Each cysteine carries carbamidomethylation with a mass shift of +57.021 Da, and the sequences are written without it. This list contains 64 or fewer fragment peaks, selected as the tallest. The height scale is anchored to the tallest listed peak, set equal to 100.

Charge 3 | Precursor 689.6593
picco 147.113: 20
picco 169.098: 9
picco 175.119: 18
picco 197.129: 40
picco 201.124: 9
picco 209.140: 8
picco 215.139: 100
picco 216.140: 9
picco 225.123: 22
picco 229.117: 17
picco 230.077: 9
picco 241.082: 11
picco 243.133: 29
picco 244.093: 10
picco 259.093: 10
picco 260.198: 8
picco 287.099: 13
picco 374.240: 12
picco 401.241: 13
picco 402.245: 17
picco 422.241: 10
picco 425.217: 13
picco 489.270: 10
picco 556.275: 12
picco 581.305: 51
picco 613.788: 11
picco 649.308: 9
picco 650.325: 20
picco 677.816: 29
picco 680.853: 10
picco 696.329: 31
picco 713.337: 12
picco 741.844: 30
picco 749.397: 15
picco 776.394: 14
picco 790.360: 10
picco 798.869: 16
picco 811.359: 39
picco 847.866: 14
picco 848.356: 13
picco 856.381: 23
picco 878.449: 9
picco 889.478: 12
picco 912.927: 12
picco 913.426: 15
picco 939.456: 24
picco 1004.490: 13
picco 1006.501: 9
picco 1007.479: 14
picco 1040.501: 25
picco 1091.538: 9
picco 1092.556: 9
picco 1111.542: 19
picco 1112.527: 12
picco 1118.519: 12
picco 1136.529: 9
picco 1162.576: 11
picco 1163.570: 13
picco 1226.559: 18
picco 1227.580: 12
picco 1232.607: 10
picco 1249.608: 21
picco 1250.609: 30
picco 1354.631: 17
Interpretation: ELLDNGAGADATKDDGVYSR, 0.99
Calculated monoisotopic mass: 2065.9552 Da
Bond coverage: 15 of 19
Protein: Calcium-activated chloride channel regulator 1 (CLCA1, A8K7I4)
Position in protein: 641-660
Precursor neutral mass: 2065.956 Da
Residues the ladder does not order: E1-L2, G6-A7, G16-V17, Y18-S19
What each peak is:
picco 147.113: 20 "?"
picco 169.098: 9 "?"
picco 175.119: 18 "y1"
picco 197.129: 40 "?"
picco 201.124: 9 "int LD-CO"
picco 209.140: 8 "?"
picco 215.139: 100 "a2"
picco 216.140: 9 "?"
picco 225.123: 22 "b2-H2O"
picco 229.117: 17 "int LD"
picco 230.077: 9 "int DN"
picco 241.082: 11 "?"
picco 243.133: 29 "b2"
picco 244.093: 10 "int GAD"
picco 259.093: 10 "?"
picco 260.198: 8 "?"
picco 287.099: 13 "int DNG"
picco 374.240: 12 "?"
picco 401.241: 13 "?"
picco 402.245: 17 "?"
picco 422.241: 10 "?"
picco 425.217: 13 "y3"
picco 489.270: 10 "?"
picco 556.275: 12 "y10²⁺"
picco 581.305: 51 "y5"
picco 613.788: 11 "y11²⁺"
picco 649.308: 9 "y12²⁺"
picco 650.325: 20 "?"
picco 677.816: 29 "y13²⁺"
picco 680.853: 10 "?"
picco 696.329: 31 "y6"
picco 713.337: 12 "b7"
picco 741.844: 30 "y15²⁺"
picco 749.397: 15 "?"
picco 776.394: 14 "?"
picco 790.360: 10 "y16-NH3²⁺"
picco 798.869: 16 "y16²⁺"
picco 811.359: 39 "y7"
picco 847.866: 14 "y17-NH3²⁺"
picco 848.356: 13 "?"
picco 856.381: 23 "y17²⁺"
picco 878.449: 9 "?"
picco 889.478: 12 "?"
picco 912.927: 12 "y18²⁺"
picco 913.426: 15 "y18²⁺ isotope"
picco 939.456: 24 "y8"
picco 1004.490: 13 "?"
picco 1006.501: 9 "?"
picco 1007.479: 14 "?"
picco 1040.501: 25 "y9"
picco 1091.538: 9 "?"
picco 1092.556: 9 "?"
picco 1111.542: 19 "y10"
picco 1112.527: 12 "?"
picco 1118.519: 12 "?"
picco 1136.529: 9 "?"
picco 1162.576: 11 "?"
picco 1163.570: 13 "?"
picco 1226.559: 18 "y11"
picco 1227.580: 12 "?"
picco 1232.607: 10 "?"
picco 1249.608: 21 "?"
picco 1250.609: 30 "?"
picco 1354.631: 17 "y13"

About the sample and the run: The sample comes from Homo sapiens. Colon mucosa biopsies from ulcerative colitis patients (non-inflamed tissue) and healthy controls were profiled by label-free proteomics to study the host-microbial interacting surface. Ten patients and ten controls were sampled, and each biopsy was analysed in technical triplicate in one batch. Sample conditions: material: colon mucosa biopsy (sigmoid); clinical group: ulcerative colitis (non-inflamed tissue); method: nanoLC C18, Q Exactive Plus, positive DDA, label-free. Fragmentation | HCD.